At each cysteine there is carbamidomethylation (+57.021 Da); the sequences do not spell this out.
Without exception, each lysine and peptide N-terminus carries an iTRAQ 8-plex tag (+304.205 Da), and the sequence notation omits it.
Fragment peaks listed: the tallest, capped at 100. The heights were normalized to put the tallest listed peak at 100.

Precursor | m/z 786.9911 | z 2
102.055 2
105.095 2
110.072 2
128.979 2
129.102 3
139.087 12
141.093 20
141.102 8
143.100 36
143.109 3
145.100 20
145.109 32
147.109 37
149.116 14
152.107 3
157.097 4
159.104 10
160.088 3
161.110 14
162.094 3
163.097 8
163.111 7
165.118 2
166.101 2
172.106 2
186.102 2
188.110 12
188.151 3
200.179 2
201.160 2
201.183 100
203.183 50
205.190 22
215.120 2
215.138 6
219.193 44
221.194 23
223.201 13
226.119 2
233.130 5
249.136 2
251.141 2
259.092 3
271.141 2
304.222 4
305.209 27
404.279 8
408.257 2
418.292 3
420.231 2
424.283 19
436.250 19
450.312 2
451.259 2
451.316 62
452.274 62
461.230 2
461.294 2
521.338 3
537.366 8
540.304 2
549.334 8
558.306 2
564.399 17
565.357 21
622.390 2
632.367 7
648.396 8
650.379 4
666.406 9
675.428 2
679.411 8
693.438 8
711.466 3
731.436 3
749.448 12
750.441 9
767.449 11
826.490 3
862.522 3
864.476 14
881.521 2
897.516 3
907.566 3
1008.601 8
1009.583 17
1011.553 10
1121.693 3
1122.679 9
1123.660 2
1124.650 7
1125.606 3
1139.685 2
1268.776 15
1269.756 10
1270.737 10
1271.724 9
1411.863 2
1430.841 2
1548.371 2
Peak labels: y1 = 451.316; y2 = 564.399; y3 = 693.438; y5 = 907.566; y6 = 1008.601; y7 = 1121.693; b1 = 452.274; b2 = 565.357; b3 = 666.406; b4 = 767.449; b6 = 1009.583; b7 = 1122.679; y3-H2O = 675.428; b3-H2O = 648.396; b4-H2O = 749.448; b5-H2O = 862.522; a1 = 424.283; a2 = 537.366; E immonium = 102.055; tag ion = 305.209
Interpretation: FLTTLEIK 0.99
Formula: C60[13C]14H125N15[15N]2O19 | Monoisotopic mass: 1571.9748 Da | Mass error: -4.5 ppm | Cleavages seen: 7 of 7 | Source protein: Putative restriction endonuclease domain-containing protein (MAE_42390, B0JSA3) | Residues: 182-189 | Protein's organism: Microcystis aeruginosa | Precursor neutral mass: 1571.968 Da

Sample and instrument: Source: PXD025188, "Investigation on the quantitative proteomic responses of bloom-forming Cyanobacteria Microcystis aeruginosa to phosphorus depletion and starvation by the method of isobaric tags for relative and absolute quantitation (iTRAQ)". Taxon: Microcystis aeruginosa. Conditions of this sample: strain: FACHB-905; material: cells; medium: BG-11 with varied phosphorus; time: 7 days; mixed conditions: phosphorus 5.4 mg/L (2 replicates), 0.054 mg/L (3 replicates), 0 mg/L (3 replicates); fraction: SCX fraction 6. Proteins were proteolysed with trypsin. Peptides were fragmented with HCD and the spectra were recorded on Q Exactive HF.